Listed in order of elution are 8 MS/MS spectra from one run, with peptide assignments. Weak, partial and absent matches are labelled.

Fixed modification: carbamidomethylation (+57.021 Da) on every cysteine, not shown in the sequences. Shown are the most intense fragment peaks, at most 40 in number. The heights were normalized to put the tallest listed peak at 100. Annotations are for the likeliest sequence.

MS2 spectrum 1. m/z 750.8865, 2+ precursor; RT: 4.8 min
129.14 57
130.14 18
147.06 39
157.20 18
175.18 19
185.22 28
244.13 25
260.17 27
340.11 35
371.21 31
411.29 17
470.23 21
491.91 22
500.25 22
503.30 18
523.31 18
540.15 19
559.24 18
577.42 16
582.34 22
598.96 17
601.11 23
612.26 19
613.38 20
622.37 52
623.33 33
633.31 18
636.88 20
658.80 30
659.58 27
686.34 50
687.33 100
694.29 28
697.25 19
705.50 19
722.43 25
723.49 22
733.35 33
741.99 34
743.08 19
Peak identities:
129.14  y1-18
147.06  y1
741.99  precursor-18^2
371.21  y3-18 or b7^2
658.80  y11^2
185.22  b2
260.17  y2
613.38  b6
503.30  y4
157.20  a2
First choice: IADGQQKQENQ(+0.98)IK
Match probability: 60%
Lower-ranked matches: IADGQQKQEN(+0.98)QIK 25%; IADGQQKQ(+0.98)ENQIK 5%
Too few site-determining ions to place the modification firmly.

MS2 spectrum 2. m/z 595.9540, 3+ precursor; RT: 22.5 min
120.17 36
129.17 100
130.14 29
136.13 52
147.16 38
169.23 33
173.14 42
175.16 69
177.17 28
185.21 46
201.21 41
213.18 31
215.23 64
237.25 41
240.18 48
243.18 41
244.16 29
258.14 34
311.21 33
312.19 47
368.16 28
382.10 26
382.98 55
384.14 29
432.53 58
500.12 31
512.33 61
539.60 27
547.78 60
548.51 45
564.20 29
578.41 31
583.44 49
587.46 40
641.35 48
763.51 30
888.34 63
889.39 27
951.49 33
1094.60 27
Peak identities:
175.16  y1
215.23  a2
888.34  y7
512.33  y4
641.35  y5 or b6
312.19  y2
243.18  b2
213.18  y3^2
564.20  b10-18^2 or y9-18^2
889.39  y7 M+1
First choice: IEQQAAEQGW(+3.99)ESLHR
Match probability: 85%
Lower-ranked matches: none
Formula: C75H116N24O27
Intensity explained: 29%
Order not fixed by the main ion series: I1-E2, Q3-Q8, G9-E11

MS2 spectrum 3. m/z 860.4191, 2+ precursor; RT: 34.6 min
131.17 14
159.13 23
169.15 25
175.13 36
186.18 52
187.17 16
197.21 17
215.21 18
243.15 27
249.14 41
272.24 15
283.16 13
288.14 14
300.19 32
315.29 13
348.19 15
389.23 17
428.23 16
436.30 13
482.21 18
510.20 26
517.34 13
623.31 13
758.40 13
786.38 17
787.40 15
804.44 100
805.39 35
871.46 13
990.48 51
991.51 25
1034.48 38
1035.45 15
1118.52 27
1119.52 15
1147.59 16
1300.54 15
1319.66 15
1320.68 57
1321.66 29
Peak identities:
804.44  y6
990.48  y8
175.13  y1
805.39  y6 M+1
1118.52  y9
991.51  y8 M+1
159.13  b2
389.23  y3
786.38  y6-18
1119.52  y9 M+1
272.24  b3
288.14  y2
131.17  a2
517.34  y4
First choice: SALDSQQGEPW(+3.99)QTIR
Match probability: 85%
Lower-ranked matches: none
Formula: C72H114N22O27
Intensity explained: 41%
Order not fixed by the main ion series: S1-A2, D4-Q6, G8-E9, P10-W11

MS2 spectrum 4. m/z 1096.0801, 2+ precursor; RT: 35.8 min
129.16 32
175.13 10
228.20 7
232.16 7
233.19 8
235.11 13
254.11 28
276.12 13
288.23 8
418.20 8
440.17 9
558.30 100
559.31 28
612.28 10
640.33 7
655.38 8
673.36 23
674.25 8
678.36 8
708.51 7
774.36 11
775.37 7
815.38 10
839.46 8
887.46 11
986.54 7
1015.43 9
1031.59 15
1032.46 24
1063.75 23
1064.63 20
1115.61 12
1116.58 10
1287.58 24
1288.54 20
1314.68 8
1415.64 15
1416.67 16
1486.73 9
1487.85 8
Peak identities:
558.30  y6
559.31  y6 M+1
1287.58  y13
673.36  y7
1288.54  y13 M+1
1416.67  b13
1031.59  y20^2
1415.64  y14
1115.61  y11
887.46  y9
774.36  y8
175.13  y1
1116.58  y11 M+1
1486.73  y15
674.25  y7 M+1
655.38  y7-18
1487.85  y15 M+1
775.37  b7
232.16  y2
708.51  y14^2
986.54  y10
First choice: KLM(+15.99)DSIAKGDEVLTN(+0.98)GGLVGR via the M+1 peak
Match probability: 70%
Lower-ranked matches: none

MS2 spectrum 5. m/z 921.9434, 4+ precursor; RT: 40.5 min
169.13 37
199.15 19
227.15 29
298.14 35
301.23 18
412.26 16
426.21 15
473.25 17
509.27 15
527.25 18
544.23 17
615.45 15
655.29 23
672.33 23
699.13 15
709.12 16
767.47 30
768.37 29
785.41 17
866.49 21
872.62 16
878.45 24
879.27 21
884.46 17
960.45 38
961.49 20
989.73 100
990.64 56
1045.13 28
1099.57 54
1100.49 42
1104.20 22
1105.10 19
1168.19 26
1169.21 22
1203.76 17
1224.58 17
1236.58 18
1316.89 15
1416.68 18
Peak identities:
989.73  y17^2
1099.57  y10
1100.49  y10 M+1
767.47  b8-18 or y13^2
1168.19  y21^2
878.45  y24^3
655.29  b7-17
672.33  b7
1104.20  y19^2
866.49  b9-18
1236.58  y11
301.23  b3
527.25  b6-17
785.41  b8
1203.76  y22^2
473.25  y4
1224.58  b24^2
544.23  b6
884.46  b9
412.26  b5-17
1316.89  y24^2
699.13  y12^2
First choice: QATGADQLVPAPEAGATQPAEFHCHPSNTINALNR via the M+1 peak
Match probability: 65%
Lower-ranked matches: QATGADQLVPAPEAGATQ(+0.98)PAEFHCHPSNTINALNR 5%

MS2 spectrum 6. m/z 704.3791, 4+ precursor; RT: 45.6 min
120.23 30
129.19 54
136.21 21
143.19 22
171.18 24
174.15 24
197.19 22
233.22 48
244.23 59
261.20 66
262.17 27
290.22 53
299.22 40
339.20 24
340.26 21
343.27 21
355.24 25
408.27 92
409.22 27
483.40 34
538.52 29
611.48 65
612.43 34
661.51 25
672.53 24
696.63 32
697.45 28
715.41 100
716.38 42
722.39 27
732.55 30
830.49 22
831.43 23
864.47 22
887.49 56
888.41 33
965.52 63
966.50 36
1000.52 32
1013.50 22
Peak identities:
611.48  y6
965.52  y9
244.23  y2
129.19  y1-18
290.22  b2
966.50  y9 M+1
612.43  y6 M+1
483.40  y9^2
732.55  y14^2
120.23  immonium F
722.39  y7-17
355.24  y3-17
661.51  y12^2 or b5-17
864.47  b7
First choice: VW(+3.99)IFKGEILGGM(+15.99)AAVEQPEKPAAQPK
Match probability: 40%
Lower-ranked matches: none

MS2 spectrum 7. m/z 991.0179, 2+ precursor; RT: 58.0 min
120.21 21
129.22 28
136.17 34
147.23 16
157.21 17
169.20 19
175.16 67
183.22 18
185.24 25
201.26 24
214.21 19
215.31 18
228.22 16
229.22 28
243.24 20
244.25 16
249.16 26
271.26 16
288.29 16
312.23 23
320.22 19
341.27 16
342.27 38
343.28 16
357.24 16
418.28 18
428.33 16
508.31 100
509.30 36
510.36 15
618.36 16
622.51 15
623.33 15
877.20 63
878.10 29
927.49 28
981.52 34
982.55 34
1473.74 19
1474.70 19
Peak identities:
508.31  y4
175.16  y1
877.20  y14^2
342.27  b3
509.30  y4 M+1
136.17  immonium Y
981.52  y8
229.22  b2
201.26  a2
120.21  immonium F
1474.70  b12 M+1
1473.74  b12
157.21  y1-18
288.29  y2
271.26  y2-17
623.33  y5
First choice: LDLVQFQRPAW(+3.99)DGYLR
Match probability: 35%
Lower-ranked matches: none

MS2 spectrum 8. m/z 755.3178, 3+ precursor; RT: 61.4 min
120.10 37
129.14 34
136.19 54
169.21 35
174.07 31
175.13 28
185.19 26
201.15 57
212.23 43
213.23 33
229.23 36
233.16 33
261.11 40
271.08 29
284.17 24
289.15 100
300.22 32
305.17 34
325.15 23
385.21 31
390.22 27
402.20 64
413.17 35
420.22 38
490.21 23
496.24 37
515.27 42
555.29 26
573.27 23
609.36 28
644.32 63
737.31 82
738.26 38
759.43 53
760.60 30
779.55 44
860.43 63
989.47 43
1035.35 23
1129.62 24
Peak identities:
289.15  y3
402.20  y4
644.32  y6
860.43  y8
136.19  immonium Y
759.43  y7
989.47  y9
515.27  y5
420.22  b3
120.10  immonium F
305.17  b2
760.60  y7 M+1
271.08  y3-18
175.13  y1
390.22  b6^2
284.17  b4^2
First choice: NW(+3.99)DFDPYEGM(+15.99)ETDELIGGR
Match probability: 85%
Lower-ranked matches: none
Formula: C97H138N24O37S
Intensity explained: 46%
Order not fixed by the main ion series: N1-W2, D5-P6, Y7-M10

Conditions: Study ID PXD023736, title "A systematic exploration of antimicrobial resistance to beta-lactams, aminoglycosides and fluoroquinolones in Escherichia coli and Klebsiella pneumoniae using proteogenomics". In terms of species, the sample is from Escherichia coli. Experimental condition: material: cell pellet; medium: Mueller-Hinton II broth; time: overnight culture. Proteins were cut into peptides with trypsin. Precursors were fragmented using HCD; instrument: Orbitrap Fusion Lumos. Expect fragment mass errors of up to 0.5 m/z.